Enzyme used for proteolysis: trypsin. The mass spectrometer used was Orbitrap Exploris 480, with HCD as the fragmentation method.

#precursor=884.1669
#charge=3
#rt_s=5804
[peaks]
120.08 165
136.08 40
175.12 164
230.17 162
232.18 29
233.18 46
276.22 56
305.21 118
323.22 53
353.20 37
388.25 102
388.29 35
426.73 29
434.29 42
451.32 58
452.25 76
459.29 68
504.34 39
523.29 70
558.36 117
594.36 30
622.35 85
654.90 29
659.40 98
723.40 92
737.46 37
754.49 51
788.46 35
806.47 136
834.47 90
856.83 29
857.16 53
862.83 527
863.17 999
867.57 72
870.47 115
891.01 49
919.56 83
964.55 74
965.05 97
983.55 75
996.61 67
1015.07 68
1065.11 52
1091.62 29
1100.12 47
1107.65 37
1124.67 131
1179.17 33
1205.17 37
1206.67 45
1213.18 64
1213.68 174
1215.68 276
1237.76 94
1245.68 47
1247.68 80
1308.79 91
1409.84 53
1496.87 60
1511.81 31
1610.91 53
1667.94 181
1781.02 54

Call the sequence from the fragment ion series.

With a charge of 3+, the precursor at m/z 884.1669 amounts to 2649.479 Da as a neutral molecule.

For the y series, read from the C-terminus and start from water plus a proton (19.018):
y1 175.12: +156.10 = R
y3 754.49: +579.37 = a gap that could be F + K(+304.21)
y4 867.57: +113.08 = L/I
y5 996.61: +129.04 = E
y6 1124.67: +128.06 = Q
y7 1237.76: +113.09 = L/I
y8 1308.79: +71.03 = A
y9 1409.84: +101.05 = T
y10 1496.87: +87.03 = S
y11 1610.91: +114.04 = N
y12 1667.94: +57.03 = G
y13 1781.02: +113.08 = L/I
Last y -> MH+ (whole peptide): 869.47 = a stretch of undetermined residues

b series, read from the N-terminus, beginning at a proton (1.007):
b1 452.25: +451.24 = M(+15.99) with the terminal +304.21
b2 523.29: +71.04 = A
b3 622.35: +99.06 = V
b4 723.40: +101.05 = T
b5 870.47: +147.07 = F
b6 983.55: +113.08 = L/I

That gives (+304.21)-M(+15.99)AVTFLGNSTALQEL[579.37 Da]R; these steps do not settle the rest. I and L are not distinguished.

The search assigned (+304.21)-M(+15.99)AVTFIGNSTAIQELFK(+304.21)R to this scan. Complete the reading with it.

FK(+304.21) accounts for the 579.37 gap (calc. 579.371).
Its calculated mass is 2649.481 Da, and the precursor gives 2649.479.

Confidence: near certain, 99%
Peak identities:
- 120.08: imm F
- 175.12: y1+
- 305.21: whole tag
- 434.29: y4++
- 452.25: b1+
- 459.29: b2-CH4SO+
- 523.29: b2+
- 558.36: b3-CH4SO+
- 594.36: a3+
- 622.35: b3+
- 654.90: y8++
- 659.40: b4-CH4SO+
- 723.40: b4+
- 737.46: y3-NH3+
- 754.49: y3+
- 806.47: b5-CH4SO+
- 834.47: y12++
- 862.83: precursor-CH4SO+++
- 863.17: precursor-CH4SO+++ iso1
- 867.57: y4+
- 870.47: b5+
- 891.01: y13++
- 919.56: b6-CH4SO+
- 964.55: y14++
- 965.05: y14++ iso1
- 983.55: b6+
- 996.61: y5+
- 1015.07: y15++
- 1091.62: y17-NH3++
- 1100.12: y17++
- 1107.65: y6-NH3+
- 1124.67: y6+
- 1237.76: y7+
- 1308.79: y8+
- 1409.84: y9+
- 1496.87: y10+
- 1610.91: y11+
- 1667.94: y12+
- 1781.02: y13+